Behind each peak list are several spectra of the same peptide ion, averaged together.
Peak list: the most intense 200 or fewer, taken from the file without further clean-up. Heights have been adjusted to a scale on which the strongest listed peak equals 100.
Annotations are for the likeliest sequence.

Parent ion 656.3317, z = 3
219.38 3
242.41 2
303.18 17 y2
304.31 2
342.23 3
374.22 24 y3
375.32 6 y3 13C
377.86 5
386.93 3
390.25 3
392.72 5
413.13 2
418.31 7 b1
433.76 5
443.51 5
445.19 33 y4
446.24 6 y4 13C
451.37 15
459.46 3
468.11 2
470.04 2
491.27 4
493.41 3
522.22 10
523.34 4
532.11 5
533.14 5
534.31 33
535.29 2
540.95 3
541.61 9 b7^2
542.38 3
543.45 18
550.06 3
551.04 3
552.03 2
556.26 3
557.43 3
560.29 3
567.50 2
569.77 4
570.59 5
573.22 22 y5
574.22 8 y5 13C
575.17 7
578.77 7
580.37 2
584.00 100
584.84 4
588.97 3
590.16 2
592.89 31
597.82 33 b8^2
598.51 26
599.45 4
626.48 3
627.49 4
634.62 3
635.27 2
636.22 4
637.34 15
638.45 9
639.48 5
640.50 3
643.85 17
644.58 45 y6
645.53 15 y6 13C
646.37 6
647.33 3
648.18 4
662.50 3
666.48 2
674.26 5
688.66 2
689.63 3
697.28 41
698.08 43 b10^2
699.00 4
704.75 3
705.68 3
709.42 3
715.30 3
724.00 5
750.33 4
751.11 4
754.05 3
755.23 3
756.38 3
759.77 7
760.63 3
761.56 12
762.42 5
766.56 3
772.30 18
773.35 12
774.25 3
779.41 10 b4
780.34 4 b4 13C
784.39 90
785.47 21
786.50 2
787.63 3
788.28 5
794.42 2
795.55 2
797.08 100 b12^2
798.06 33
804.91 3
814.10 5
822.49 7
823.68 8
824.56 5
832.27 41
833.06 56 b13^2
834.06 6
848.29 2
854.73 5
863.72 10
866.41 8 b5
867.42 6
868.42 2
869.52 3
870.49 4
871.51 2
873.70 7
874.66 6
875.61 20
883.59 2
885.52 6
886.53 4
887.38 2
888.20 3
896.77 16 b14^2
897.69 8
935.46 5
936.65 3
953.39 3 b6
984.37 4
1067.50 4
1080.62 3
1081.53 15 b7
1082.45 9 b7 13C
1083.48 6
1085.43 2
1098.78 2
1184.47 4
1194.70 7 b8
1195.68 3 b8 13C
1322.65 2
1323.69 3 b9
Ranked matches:
* [+304.2054]-IDDMSSQLQ[+0.9840]AQAAQR | 35%
* [+304.2054]-IDDMSSQLQAQ[+0.9840]AAQR | 25%
* [+304.2054]-IDDMSSQ[+0.9840]LQAQAAQR | 25%
From protein: Nascent polypeptide-associated complex subunit alpha-like protein 4 (At4g10480, Q9SZY1); Species: Arabidopsis thaliana

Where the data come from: Source species: Arabidopsis thaliana. Fragmentation type: CID. Fragment tolerance: 0.5 m/z.